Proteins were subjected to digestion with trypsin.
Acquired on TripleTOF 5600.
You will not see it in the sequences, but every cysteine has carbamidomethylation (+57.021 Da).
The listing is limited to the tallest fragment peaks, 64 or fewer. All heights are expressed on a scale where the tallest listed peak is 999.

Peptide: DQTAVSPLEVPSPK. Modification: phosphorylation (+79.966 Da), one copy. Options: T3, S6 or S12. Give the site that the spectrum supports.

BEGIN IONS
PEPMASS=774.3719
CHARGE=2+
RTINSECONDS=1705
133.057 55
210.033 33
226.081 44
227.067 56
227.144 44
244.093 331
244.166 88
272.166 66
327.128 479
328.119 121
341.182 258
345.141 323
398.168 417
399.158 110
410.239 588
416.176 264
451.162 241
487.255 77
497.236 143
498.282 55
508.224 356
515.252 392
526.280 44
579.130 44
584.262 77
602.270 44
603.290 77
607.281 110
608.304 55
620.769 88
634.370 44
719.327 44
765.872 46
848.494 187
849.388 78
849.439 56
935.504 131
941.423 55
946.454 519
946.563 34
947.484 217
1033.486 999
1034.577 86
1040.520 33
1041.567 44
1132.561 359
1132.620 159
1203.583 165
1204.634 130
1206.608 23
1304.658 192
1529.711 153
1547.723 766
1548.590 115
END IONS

Checked against y4 at 508.224, y5 at 607.281 and y8 at 946.454: S12 fits, no fit for S6. Fits S12, not T3: b5 at 515.252, y8 at 946.454 and y9 at 1033.486. The modification is located at S12, i.e. DQTAVSPLEVPS(+79.97)PK.

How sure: 0.99
Fragment assignments: 226.081 [b2-H2O], 227.067 [b2-NH3], 244.093 [b2], 244.166 [y2], 327.128 [b3-H2O], 328.119 [b3-NH3], 345.141 [b3], 398.168 [b4-H2O], 399.158 [b4-NH3], 410.239 [y4-H3PO4], 416.176 [b4], 497.236 [b5-H2O], 508.224 [y4], 515.252 [b5], 584.262 [b6-H2O], 602.270 [b6], 607.281 [y5], 765.872 [p-NH3++], 848.494 [y8-H3PO4], 935.504 [y9-H3PO4], 946.454 [y8], 1033.486 [y9], 1034.577 [y10-H3PO4], 1040.520 [b10], 1132.561 [y10], 1203.583 [y11], 1206.608 [b12-H3PO4], 1304.658 [y12], 1547.723 [p]